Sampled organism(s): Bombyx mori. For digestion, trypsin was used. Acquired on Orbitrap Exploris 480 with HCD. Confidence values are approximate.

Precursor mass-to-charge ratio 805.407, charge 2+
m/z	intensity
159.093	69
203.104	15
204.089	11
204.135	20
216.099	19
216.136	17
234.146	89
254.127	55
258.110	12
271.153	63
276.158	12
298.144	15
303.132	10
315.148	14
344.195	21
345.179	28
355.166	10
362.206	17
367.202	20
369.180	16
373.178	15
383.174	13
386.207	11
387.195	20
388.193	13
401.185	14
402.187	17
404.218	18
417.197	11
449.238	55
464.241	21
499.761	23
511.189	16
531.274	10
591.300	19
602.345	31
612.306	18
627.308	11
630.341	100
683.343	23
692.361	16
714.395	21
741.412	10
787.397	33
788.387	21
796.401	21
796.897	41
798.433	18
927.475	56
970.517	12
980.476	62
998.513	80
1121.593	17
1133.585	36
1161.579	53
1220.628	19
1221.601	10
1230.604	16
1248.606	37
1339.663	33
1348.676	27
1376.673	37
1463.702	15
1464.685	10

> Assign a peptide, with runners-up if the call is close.
NRPYVPAEAYSQSK
Estimated confidence: 99%

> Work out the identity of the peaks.
- 234.146: y2 +SK
- 362.206: y3 +Q
- 449.238: y4 +S
- 612.306: y5 +Y
- 683.343: y6 +A
- 980.476: y9 +PAE
- 1339.663: y12 +PYV
- 271.153: b2 +NR
- 531.274: b4 +PY
- 630.341: b5 +V
- 798.433: b7 +PA
- 927.475: b8 +E
- 464.241: b8++
- 998.513: b9 +A
- 499.761: b9++
- 1161.579: b10 +Y
- 1248.606: b11 +S
- 1376.673: b12 +Q
- 1463.702: b13 +S
- 216.136: y2-H2O
- 344.195: y3-H2O
- 345.179: y3-NH3
- 254.127: b2-NH3
- 1230.604: b11-H2O
- 602.345: a5
- 970.517: a9
- 1133.585: a10
- 1348.676: a12
- 796.401: precursor-H2O++
- 796.897: precursor-NH3++
- 216.099: internal SQ
- 298.144: internal PAE
- 303.132: internal SQS
- 369.180: internal PAEA